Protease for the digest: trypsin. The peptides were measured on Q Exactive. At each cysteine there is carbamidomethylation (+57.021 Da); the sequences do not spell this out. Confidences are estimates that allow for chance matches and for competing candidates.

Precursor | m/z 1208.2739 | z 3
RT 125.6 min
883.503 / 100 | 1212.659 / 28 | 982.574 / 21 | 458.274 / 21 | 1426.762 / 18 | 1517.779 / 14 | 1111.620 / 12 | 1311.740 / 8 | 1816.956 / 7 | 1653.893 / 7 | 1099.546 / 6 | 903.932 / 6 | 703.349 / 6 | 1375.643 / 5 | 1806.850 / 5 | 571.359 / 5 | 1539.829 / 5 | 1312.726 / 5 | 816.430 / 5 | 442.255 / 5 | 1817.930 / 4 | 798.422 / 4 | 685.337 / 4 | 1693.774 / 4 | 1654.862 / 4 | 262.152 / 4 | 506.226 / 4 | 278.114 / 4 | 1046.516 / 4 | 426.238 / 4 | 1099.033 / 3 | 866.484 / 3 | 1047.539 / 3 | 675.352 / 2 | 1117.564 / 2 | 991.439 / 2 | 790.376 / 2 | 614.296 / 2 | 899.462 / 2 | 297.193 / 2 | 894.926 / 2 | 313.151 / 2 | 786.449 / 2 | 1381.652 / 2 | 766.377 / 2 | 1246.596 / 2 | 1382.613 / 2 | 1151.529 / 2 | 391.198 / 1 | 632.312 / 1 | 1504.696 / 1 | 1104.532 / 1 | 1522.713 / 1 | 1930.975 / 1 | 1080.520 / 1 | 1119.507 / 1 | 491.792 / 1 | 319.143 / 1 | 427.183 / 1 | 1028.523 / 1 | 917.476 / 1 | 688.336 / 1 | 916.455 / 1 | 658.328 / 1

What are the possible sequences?
LAGMTGTALTEAEEFGNIYNLDVTEVPTNLPVSR
Confidence in the match: 99%

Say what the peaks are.
| m/z | ion |
|---|---|
| 262.152 | y2 |
| 278.114 | int(YN) |
| 313.151 | int(PTN) |
| 319.143 | int(FGN) |
| 391.198 | int(NIY) |
| 426.238 | int(PTNL) |
| 442.255 | y8^2+ |
| 458.274 | y4 |
| 491.792 | y9^2+ |
| 506.226 | int(YNLD) |
| 571.359 | y5 |
| 614.296 | b7-H2O |
| 632.312 | b7 |
| 675.352 | a8 |
| 685.337 | b8-H2O |
| 703.349 | b8 |
| 786.449 | y7 |
| 798.422 | b9-H2O |
| 816.430 | b9 |
| 866.484 | y8-NH3 |
| 883.503 | y8 |
| 899.462 | b10-H2O |
| 917.476 | b10 |
| 982.574 | y9 |
| 1028.523 | b11-H2O |
| 1046.516 | b11 |
| 1099.546 | b12-H2O |
| 1111.620 | y10 |
| 1117.564 | b12 |
| 1212.659 | y11 |
| 1246.596 | b13 |
| 1311.740 | y12 |
| 1375.643 | b14 |
| 1426.762 | y13 |
| 1504.696 | b15-H2O |
| 1522.713 | b15 |
| 1539.829 | y14 |
| 1653.893 | y15 |
| 1693.774 | b17 |
| 1806.850 | b18 |
| 1816.956 | y16 |

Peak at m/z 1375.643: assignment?
Ion b14 is the peak at m/z 1375.643: the first 14 residues (LAGMTGTALTEAEE), charge 1+.